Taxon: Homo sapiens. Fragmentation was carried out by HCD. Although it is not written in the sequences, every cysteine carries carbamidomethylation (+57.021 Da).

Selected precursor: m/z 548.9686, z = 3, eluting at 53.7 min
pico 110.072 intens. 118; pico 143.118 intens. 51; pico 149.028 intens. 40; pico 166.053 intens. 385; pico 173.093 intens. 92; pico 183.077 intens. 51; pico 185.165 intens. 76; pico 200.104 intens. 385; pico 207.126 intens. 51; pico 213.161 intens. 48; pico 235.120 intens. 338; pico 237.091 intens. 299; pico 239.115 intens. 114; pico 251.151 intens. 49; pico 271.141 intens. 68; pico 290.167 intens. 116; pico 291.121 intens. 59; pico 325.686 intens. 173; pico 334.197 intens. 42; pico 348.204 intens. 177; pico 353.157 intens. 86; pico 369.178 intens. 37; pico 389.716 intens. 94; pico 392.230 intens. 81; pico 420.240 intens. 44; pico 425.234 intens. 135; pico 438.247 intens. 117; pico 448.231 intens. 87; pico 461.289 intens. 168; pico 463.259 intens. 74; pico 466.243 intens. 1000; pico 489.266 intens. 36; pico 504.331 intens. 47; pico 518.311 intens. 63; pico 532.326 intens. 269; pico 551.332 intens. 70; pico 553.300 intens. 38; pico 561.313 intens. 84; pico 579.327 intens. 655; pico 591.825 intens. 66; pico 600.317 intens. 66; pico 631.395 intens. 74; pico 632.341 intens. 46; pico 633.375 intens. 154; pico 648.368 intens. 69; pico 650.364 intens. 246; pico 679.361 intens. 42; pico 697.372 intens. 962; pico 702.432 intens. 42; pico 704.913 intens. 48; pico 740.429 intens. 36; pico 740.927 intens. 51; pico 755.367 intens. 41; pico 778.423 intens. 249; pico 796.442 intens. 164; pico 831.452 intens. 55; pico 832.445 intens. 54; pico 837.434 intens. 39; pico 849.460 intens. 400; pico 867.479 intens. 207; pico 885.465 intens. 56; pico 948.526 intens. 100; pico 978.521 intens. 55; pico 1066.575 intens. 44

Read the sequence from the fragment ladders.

The precursor is at m/z 548.9686, its charge is 3+, and its neutral mass is 1643.884 Da.

Reading the y ions from the C-terminus, with water plus a proton (19.018) as the start:
y1 166.053: +147.035 = M(+15.99)
y2 237.091: +71.038 = A
y4 463.259: +226.168 = tentatively L/I + L/I
y5 600.317: +137.058 = H
y6 697.372: +97.055 = P
y7 796.442: +99.070 = V
y8 867.479: +71.037 = A
y10 1066.575: +199.096 = a mass that would fit A + Q
How far from the last y ion to MH+? 578.32 = an unassigned stretch

b ladder, starting at 1.007 for a proton, read from the N-terminus:
b2 239.115: +238.108 = a mass that would fit H + T
b3 353.157: +114.042 = N
b4 466.243: +113.086 = L/I
b5 579.327: +113.084 = L/I
b6 650.364: +71.037 = A
b7 778.423: +128.059 = Q
b8 849.460: +71.037 = A
b9 948.526: +99.066 = V

Partial sequence: (238.108 Da)NLLAQAVPH(226.168 Da)AM(+15.99). I and L are not distinguished.

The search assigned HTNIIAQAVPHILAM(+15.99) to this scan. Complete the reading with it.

HT accounts for the 238.108 gap (calc. 238.107).
IL accounts for the 226.168 gap (calc. 226.168).
Its calculated mass is 1643.882 Da, and the precursor gives 1643.884.

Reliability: almost certain
Matched peaks: 166.05: y1, 237.09: y2, 463.26: y4, 600.32: y5, 697.37: y6, 796.44: y7, 867.48: y8, 1066.58: y10, 239.12: b2, 353.16: b3, 466.24: b4, 579.33: b5, 290.17: b5^2+, 650.36: b6, 325.69: b6^2+, 778.42: b7, 389.72: b7^2+, 849.46: b8, 425.23: b8^2+, 948.53: b9, 591.83: b11^2+, 648.37: b12^2+, 704.91: b13^2+, 740.43: b14^2+, 173.09: y2-CH4SO, 633.38: y6-CH4SO, 448.23: b4-H2O, 561.31: b5-H2O, 831.45: b8-H2O, 438.25: a4, 551.33: a5, 200.10: internal AQ, 207.13: internal PH-CO, 235.12: internal PH, 251.15: internal HI, 271.14: internal AQA, 348.20: internal PHI, 461.29: internal PHIL, 532.33: internal PHILA, 110.07: imm(H), 740.93: b14^2+ iso1